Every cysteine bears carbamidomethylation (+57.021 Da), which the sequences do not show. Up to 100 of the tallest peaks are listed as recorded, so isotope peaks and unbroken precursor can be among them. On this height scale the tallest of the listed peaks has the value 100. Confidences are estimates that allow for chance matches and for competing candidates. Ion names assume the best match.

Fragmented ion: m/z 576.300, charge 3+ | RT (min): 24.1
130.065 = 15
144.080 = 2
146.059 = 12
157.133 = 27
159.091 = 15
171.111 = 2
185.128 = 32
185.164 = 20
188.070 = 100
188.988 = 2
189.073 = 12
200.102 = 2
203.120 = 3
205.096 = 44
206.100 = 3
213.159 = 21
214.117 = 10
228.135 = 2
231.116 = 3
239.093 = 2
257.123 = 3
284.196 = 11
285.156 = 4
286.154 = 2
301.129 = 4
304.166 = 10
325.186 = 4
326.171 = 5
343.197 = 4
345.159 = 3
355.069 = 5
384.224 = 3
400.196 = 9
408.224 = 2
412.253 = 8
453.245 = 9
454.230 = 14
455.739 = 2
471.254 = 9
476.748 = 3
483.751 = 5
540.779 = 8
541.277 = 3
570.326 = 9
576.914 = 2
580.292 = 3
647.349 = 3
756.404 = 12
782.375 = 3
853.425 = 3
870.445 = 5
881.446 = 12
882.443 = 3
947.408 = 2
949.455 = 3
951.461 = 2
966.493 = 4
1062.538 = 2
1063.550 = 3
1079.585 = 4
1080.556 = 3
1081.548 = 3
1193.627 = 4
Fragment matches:
y1+ 205.10
y2+ 304.17
b2+ 213.16
b3+ 284.20
b4+ 412.25
b10+ 966.49
b11+ 1079.59
b12+ 1193.63
y2-H2O+ 286.15
a2+ 185.16
internal AQG 257.12
internal GLN 285.16
internal NVM 345.16
internal GLNV 384.22
imm(W) 159.09
y1+ iso1 206.10
Matches:
* IVAQGPTNQGLNVMVW (0.99)
Modifications: none | Elemental formula: C77H123N21O22S | Theoretical neutral mass: 1725.8872 Da | Intensity explained: 29% | Backbone bonds with an ion: 8 of 15 | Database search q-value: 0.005 | Protein: ADAMTS-like protein 2 (Adamtsl2, Q7TSK7) | Protein positions: 300-315 | Protein's organism: Mus musculus | Residues the ladder does not order: I1-V2, G5-G10, V13-M14

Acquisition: Source organism: Mus musculus. Sample conditions: strain: HEK293T (expression host); material: purified recombinant ADAMTSL2-Myc-6xHis protein. enzyme=chymotrypsin. MS2 spectra: HCD, acquired on Q Exactive.